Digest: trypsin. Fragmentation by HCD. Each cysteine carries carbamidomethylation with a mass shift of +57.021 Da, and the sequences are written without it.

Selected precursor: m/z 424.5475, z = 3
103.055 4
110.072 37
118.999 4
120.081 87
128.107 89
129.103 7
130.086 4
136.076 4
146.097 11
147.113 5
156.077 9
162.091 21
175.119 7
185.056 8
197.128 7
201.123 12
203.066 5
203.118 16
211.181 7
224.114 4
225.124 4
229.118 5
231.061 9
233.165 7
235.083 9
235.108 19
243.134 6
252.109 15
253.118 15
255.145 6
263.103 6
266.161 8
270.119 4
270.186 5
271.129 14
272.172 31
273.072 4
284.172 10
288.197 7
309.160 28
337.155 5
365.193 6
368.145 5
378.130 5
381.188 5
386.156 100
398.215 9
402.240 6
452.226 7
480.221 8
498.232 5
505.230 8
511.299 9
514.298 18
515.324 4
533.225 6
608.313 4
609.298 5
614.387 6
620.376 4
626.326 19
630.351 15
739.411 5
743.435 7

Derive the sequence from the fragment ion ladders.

At charge 3+, a precursor m/z of 424.5475 gives a neutral mass of 1270.621 Da.

y ladder, read from the C-terminal end, beginning with water plus a proton (19.018):
y1 147.113: +128.095 = K
y2 284.172: +137.059 = H
y3 398.215: +114.043 = N
y4 511.299: +113.084 = L/I
y5 626.326: +115.027 = D
y6 739.411: +113.085 = L/I
From the end of the y ladder to the whole peptide (MH+): 532.22 = an unresolved gap

In the b series, reading runs from the N-terminus and begins at a proton (1.007):
b ion 271.129: +270.122 = an unresolved gap
b ion 386.156: +115.027 = D
b ion 533.225: +147.069 = F

From these steps alone: {270.122}DFLDLNHK. Each L may be isoleucine.

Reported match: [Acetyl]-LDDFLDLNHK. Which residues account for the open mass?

270.122 = [Acetyl]-LD (calculated 270.122)
Whole peptide: calculated 1270.619 Da, measured 1270.621.

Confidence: secure, 99%
Fragment matches:
147.113	y(1)
284.172	y(2)
398.215	y(3)
511.299	y(4)
626.326	y(5)
739.411	y(6)
271.129	b(2)
386.156	b(3)
533.225	b(4)
129.103	y(1)-18
130.086	y(1)-17
266.161	y(2)-18
381.188	y(3)-17
608.313	y(5)-18
609.298	y(5)-17
253.118	b(2)-18
368.145	b(3)-18
128.107	a(1)
243.134	a(2)
505.230	a(4)
201.123	int. LD-28
203.066	int. DD-28
224.114	int. NH-28
229.118	int. LD
231.061	int. DD
235.108	int. DF-28
252.109	int. NH
263.103	int. DF
365.193	int. LNH
378.130	int. DDF
480.221	int. DLNH
110.072	imm(H)
120.081	imm(F)